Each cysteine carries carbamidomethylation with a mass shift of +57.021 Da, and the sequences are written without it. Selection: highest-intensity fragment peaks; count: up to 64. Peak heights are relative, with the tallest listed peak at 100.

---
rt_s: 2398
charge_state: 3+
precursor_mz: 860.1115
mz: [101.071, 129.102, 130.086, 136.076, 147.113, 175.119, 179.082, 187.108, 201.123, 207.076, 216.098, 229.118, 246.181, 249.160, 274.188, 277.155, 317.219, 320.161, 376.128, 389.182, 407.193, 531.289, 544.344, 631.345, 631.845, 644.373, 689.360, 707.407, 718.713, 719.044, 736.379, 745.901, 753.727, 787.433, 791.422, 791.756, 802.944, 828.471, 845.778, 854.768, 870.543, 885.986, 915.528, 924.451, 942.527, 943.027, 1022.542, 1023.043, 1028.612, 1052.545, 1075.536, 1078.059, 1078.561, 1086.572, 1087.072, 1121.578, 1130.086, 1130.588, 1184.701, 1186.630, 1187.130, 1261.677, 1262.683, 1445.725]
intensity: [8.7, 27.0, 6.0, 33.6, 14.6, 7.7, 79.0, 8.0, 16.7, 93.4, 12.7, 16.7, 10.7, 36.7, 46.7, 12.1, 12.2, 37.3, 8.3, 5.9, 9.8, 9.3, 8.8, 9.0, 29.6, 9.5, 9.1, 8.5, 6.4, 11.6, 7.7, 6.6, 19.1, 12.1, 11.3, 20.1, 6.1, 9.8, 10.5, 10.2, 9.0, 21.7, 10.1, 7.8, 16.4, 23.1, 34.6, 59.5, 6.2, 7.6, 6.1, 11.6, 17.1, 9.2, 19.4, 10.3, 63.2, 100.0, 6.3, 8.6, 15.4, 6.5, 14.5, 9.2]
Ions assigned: imm. Q (101.07) | y1-H2O+ (129.10) | y1-NH3+ (130.09) | imm. Y (136.08) | y1+ (147.11) | a1+ (179.08) | IS internal (201.12) | b1+ (207.08) | SQ internal (216.10) | ID internal (229.12) | y2+ (246.18) | y3+ (317.22) | b2+ (320.16) | SQC internal (376.13) | b3-H2O+ (389.18) | b3+ (407.19) | y5+ (544.34) | y12++ (707.41) | y19+++ (753.73) | y7+ (787.43) | y20+++ (791.42) | y20+++ M+1 (791.76) | y14++ (828.47) | y15++ (885.99) | y8+ (915.53) | y16++ (942.53) | y16++ M+1 (943.03) | y17++ (1022.54) | y17++ M+1 (1023.04) | y9+ (1028.61) | y18-NH3++ (1078.06) | y18-NH3++ M+1 (1078.56) | y18++ (1086.57) | y18++ M+1 (1087.07) | y19-NH3++ (1121.58) | y19++ (1130.09) | y19++ M+1 (1130.59) | y20++ (1186.63) | y20++ M+1 (1187.13)
Possible identities:
1) [Carbamyl]-YISQCIDEIKQELKQDNIAVK, 99%
PTMs: carbamylation on the N-terminus; Formula: C111H184N30O38S; Theoretical neutral mass: 2577.3109 Da; Error: +0.7 ppm; Explained intensity: 75%; Neutral mass: 2577.313 Da

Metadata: In terms of species, the sample is from Homo sapiens. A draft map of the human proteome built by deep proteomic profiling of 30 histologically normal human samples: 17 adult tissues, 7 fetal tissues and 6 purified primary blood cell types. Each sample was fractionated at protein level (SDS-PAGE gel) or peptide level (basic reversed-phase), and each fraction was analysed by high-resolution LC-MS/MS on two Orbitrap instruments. The sample: clinical group: histologically normal; time: fetal; material: ovary; extract: basic reversed-phase peptide fractionation; method: basic reversed-phase fractionation, LTQ Orbitrap Velos; fraction: 22. Proteolytic enzyme: trypsin. Dissociation method: HCD.